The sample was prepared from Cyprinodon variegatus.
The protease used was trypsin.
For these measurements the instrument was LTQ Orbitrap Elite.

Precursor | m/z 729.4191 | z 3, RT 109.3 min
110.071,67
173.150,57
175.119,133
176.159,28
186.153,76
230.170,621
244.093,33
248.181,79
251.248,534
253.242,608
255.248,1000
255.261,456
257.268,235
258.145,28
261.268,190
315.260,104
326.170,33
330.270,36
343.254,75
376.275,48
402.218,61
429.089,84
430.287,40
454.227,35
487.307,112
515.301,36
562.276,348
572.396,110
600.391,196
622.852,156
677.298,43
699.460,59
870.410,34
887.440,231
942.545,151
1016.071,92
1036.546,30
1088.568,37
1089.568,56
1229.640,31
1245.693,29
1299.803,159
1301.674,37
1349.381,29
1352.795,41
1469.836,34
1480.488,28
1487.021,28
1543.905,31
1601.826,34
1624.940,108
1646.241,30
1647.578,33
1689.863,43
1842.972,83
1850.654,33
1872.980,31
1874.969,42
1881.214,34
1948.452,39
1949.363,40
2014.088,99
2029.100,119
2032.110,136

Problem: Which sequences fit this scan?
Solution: {"(tmt)-LSGLVQDK(tmt)PLDQC(cam)VR": "very strong"}

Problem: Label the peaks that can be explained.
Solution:
175.119: y1
230.170: tag ion
258.145: int. SGL
315.260: a1
326.170: int. PLD
343.254: b1
430.287: b2
454.227: int. PLDQ
487.307: b3
562.276: y4
572.396: a4
600.391: b4
622.852: y8++
677.298: y5
699.460: b5
870.410: y7-NH3
887.440: y7
942.545: b7
1299.803: b8

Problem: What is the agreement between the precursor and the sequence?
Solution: The m/z should be 729.4171 in theory, so the error is +2.7 ppm.

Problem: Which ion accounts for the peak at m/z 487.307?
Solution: That peak, m/z 487.307, is b3: the first 3 residues (LSG), charge 1+.

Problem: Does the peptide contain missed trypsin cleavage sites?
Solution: None.